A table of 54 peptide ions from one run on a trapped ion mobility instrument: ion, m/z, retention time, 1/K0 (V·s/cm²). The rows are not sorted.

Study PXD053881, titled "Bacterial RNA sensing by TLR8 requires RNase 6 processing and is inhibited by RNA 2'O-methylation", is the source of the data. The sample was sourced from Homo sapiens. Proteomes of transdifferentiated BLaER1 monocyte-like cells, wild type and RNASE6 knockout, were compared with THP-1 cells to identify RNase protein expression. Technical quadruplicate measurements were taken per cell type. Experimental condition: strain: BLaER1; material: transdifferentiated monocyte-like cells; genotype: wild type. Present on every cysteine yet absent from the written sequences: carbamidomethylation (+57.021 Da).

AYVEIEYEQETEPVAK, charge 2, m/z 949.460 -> 1/K0 1.156, RT 53.1 min
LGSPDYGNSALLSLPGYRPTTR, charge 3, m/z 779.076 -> 1/K0 0.916, RT 69.6 min
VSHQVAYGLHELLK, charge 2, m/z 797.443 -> 1/K0 1.111, RT 44.0 min
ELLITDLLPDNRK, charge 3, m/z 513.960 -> 1/K0 0.790, RT 76.6 min
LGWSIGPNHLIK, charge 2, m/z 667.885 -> 1/K0 0.994, RT 61.0 min
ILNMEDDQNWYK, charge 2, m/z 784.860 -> 1/K0 1.020, RT 62.3 min
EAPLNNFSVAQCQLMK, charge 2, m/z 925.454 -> 1/K0 1.122, RT 68.3 min
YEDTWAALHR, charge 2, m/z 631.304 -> 1/K0 0.926, RT 35.0 min
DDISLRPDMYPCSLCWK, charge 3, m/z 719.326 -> 1/K0 0.876, RT 75.0 min
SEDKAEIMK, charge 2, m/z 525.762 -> 1/K0 0.854, RT 7.5 min
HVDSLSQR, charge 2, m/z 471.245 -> 1/K0 0.806, RT 4.2 min
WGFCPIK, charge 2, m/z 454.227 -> 1/K0 0.775, RT 54.0 min
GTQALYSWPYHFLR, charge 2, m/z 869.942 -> 1/K0 1.165, RT 76.3 min
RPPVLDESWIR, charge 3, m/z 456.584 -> 1/K0 0.735, RT 54.0 min
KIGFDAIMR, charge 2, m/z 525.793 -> 1/K0 0.863, RT 36.0 min
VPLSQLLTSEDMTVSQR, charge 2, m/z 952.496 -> 1/K0 1.140, RT 74.9 min
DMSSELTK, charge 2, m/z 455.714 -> 1/K0 0.804, RT 19.9 min
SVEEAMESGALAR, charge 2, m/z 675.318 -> 1/K0 0.949, RT 40.9 min
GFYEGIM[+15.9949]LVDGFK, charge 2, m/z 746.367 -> 1/K0 0.996, RT 80.1 min
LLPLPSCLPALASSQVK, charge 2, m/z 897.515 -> 1/K0 1.116, RT 83.3 min
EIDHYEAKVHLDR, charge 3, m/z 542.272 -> 1/K0 0.787, RT 26.6 min
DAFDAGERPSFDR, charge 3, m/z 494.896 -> 1/K0 0.803, RT 37.1 min
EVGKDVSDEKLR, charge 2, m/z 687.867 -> 1/K0 0.961, RT 9.2 min
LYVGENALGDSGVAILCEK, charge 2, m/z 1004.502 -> 1/K0 1.166, RT 76.3 min
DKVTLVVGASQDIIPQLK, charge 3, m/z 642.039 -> 1/K0 0.837, RT 76.2 min
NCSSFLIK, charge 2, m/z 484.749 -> 1/K0 0.837, RT 33.0 min
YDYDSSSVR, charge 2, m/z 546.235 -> 1/K0 0.868, RT 15.5 min
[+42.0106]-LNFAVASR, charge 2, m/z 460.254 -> 1/K0 0.809, RT 52.6 min
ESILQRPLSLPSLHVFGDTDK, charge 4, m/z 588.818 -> 1/K0 0.880, RT 79.1 min
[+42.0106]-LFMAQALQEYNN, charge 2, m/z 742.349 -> 1/K0 0.995, RT 91.0 min
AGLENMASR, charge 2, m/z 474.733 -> 1/K0 0.800, RT 16.7 min
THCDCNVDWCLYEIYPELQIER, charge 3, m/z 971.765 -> 1/K0 1.007, RT 84.4 min
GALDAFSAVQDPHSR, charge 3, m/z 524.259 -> 1/K0 0.839, RT 48.0 min
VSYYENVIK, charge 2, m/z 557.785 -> 1/K0 0.876, RT 39.5 min
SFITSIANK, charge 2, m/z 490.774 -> 1/K0 0.826, RT 43.5 min
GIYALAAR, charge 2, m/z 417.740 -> 1/K0 0.786, RT 31.7 min
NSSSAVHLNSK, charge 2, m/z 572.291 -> 1/K0 0.886, RT 6.0 min
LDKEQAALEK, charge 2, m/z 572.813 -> 1/K0 0.899, RT 8.5 min
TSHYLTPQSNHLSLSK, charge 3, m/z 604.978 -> 1/K0 0.856, RT 26.3 min
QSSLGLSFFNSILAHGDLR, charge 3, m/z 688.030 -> 1/K0 0.921, RT 88.2 min
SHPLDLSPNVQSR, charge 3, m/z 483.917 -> 1/K0 0.724, RT 27.9 min
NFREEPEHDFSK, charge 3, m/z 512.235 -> 1/K0 0.813, RT 14.2 min
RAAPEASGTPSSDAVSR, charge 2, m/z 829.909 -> 1/K0 1.047, RT 9.4 min
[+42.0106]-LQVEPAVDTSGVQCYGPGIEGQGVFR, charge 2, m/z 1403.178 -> 1/K0 1.344, RT 81.0 min
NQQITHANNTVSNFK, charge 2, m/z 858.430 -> 1/K0 1.071, RT 16.6 min
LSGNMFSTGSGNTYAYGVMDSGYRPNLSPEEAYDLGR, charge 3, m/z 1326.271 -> 1/K0 1.102, RT 81.2 min
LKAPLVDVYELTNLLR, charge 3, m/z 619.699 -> 1/K0 0.850, RT 89.4 min
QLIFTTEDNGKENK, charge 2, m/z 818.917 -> 1/K0 1.054, RT 26.4 min
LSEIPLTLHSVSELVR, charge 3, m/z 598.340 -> 1/K0 0.829, RT 78.8 min
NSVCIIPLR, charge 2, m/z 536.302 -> 1/K0 0.854, RT 53.9 min
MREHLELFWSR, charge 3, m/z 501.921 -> 1/K0 0.799, RT 53.5 min
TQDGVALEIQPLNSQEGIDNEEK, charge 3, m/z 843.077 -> 1/K0 0.942, RT 67.9 min
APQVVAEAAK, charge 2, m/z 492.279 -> 1/K0 0.844, RT 13.2 min
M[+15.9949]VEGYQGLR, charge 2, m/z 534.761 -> 1/K0 0.849, RT 20.1 min